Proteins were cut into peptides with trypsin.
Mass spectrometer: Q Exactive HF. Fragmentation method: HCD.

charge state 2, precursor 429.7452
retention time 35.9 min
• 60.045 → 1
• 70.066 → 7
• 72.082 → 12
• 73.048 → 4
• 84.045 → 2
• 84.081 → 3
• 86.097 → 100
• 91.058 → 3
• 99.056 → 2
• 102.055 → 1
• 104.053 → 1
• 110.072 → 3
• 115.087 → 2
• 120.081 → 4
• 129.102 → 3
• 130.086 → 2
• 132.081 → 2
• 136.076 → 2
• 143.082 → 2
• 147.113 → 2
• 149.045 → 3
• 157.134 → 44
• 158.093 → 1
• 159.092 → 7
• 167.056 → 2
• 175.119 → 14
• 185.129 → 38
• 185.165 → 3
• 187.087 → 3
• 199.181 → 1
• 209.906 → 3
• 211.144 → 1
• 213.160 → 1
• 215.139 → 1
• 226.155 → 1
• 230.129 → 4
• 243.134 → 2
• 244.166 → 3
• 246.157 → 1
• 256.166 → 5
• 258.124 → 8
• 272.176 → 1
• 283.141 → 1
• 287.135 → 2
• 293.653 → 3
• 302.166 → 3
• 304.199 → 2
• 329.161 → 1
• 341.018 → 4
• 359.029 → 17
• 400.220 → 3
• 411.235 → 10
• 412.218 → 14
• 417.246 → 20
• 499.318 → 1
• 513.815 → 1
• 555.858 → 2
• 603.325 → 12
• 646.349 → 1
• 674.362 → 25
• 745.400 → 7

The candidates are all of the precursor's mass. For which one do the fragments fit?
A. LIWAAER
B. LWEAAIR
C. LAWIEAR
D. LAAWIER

Candidate D: LAAWIER. Series b and y, matched ions: 2 for A, 2 for B, 5 for C and 8 for D.

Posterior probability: 0.99
Ions assigned: 175.119 y1+ +R | 417.246 y3+ +IE | 603.325 y4+ +W | 302.166 y4++ | 674.362 y5+ +A | 745.400 y6+ +A | 185.129 b2+ +LA | 256.166 b3+ +A | 158.093 y1-NH3+ | 287.135 y2-NH3+ | 400.220 y3-NH3+ | 293.653 y4-NH3++ | 157.134 a2+ | 115.087 int(AA-CO) | 143.082 int(AA) | 215.139 int(IE-CO) | 230.129 int(AW-CO) | 243.134 int(IE) | 258.124 int(AW) | 329.161 int(AAW) | 84.045 E-H2O immonium | 86.097 L/I immonium | 102.055 E immonium | 159.092 W immonium